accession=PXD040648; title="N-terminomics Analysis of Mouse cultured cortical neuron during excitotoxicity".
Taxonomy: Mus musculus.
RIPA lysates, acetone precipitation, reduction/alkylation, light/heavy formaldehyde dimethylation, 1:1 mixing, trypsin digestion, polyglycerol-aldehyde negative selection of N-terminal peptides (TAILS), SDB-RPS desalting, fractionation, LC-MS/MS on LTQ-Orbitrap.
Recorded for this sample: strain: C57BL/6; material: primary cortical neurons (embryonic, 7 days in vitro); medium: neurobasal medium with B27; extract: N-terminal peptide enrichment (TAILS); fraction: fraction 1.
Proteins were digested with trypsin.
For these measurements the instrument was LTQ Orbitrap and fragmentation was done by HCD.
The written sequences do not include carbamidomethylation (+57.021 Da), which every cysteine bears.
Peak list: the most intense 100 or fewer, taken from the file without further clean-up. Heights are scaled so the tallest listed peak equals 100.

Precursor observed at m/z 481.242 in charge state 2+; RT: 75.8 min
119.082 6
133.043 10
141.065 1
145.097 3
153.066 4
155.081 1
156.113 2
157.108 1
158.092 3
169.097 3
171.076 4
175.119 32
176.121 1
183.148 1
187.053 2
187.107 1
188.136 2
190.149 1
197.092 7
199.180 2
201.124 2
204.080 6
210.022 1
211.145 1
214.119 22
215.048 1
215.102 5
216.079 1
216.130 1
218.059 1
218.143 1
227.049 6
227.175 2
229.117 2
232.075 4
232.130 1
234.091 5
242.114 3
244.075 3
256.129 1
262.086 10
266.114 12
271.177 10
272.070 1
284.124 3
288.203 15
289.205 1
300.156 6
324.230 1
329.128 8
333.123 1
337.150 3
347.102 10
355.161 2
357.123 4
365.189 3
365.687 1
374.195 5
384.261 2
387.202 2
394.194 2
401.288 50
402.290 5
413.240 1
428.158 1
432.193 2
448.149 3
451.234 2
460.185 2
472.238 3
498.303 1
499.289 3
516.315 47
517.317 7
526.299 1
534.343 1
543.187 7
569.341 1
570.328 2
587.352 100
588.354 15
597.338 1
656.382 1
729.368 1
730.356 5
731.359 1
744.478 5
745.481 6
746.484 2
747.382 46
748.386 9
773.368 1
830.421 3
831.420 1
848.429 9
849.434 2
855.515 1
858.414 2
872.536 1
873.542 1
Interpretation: [Acetyl]-ATCADILR (0.99)
Formula: C39H68N12O14S
Protein match: ATP-binding cassette sub-family F member 3 (Abcf3, Q8K268)
Order not fixed by the main ion series: none
Ion assignments:
587.35	y5
401.29	y3
516.32	y4
747.38	y6
175.12	y1
588.35	y5 isotope
288.20	y2
271.18	y2-NH3
133.04	imm(C(cam))
347.10	internal CAD
262.09	internal TC
748.39	y6 isotope
848.43	y7
517.32	y4 isotope
197.09	b2-H2O
543.19	b5-H2O
204.08	internal CA-CO
300.16	internal ADI
730.36	y6-NH3
374.20	y6(2+)
402.29	y3 isotope
215.10	b2
234.09	internal TC-CO
357.12	b3-H2O
232.08	internal CA
158.09	y1-NH3
365.19	y6-H2O(2+)
448.15	internal TCAD
244.08	internal TC-H2O
472.24	p-H2O(2+)
499.29	y4-NH3
830.42	y7-H2O
384.26	y3-NH3
460.19	internal CADI
849.43	y7 isotope
570.33	y5-NH3
201.12	internal DI-CO
229.12	internal DI
199.18	internal IL-CO
227.18	internal IL
569.34	y5-H2O
333.12	internal TCA
365.69	y6-H2O(2+) isotope
413.24	internal ADIL
176.12	y1 isotope
428.16	b4-H2O
729.37	y6-H2O
157.11	y1-H2O
187.11	a2
731.36	y6-NH3 isotope
289.21	y2 isotope
831.42	y7-H2O isotope
498.30	y4-H2O